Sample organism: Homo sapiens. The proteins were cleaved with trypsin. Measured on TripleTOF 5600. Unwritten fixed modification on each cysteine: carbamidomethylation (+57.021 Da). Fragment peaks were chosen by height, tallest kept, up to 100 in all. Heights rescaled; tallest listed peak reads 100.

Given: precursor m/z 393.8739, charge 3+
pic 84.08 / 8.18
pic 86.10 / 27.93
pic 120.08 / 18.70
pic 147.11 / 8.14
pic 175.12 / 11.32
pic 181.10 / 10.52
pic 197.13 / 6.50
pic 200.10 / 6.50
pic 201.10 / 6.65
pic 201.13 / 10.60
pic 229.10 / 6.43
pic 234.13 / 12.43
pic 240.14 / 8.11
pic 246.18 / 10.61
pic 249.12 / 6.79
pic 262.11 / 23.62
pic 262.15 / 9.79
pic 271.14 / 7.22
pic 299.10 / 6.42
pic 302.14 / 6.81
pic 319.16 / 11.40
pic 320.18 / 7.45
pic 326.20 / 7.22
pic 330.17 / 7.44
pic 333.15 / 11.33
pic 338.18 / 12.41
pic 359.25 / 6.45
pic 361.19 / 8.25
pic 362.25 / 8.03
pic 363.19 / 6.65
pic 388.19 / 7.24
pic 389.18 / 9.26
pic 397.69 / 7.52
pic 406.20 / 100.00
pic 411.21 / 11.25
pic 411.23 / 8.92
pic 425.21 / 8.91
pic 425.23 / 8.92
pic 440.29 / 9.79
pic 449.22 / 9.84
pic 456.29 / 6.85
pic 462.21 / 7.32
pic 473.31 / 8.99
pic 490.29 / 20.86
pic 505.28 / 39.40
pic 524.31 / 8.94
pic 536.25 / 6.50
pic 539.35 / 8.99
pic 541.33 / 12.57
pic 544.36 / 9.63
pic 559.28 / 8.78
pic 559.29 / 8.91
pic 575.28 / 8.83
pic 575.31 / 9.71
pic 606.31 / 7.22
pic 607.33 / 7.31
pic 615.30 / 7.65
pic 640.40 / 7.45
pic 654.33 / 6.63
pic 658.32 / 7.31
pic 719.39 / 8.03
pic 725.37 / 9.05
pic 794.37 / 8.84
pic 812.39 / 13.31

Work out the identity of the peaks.
175.12 is y1 | 262.15 is y2 | 406.20 is y4 | 505.28 is y5 | 606.31 is y6 | 719.39 is y7 | 262.11 is b2 | 302.14 is y3-17 | 389.18 is y4-17 | 658.32 is b6-17 | 388.19 is precursor-17^3 | 86.10 is L/I immonium | 120.08 is F immonium

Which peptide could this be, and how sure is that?
NFAQLTVSGSR, very strong

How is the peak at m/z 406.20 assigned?
The ion observed at m/z 406.20 is y4. It represents the last 4 residues (SGSR), charge 1+.

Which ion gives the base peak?
The peak at m/z 406.20 is y4: the last 4 residues (SGSR), charge 1+.

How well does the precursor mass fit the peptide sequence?
From the calculated m/z, 393.8754, an error of -3.8 ppm follows.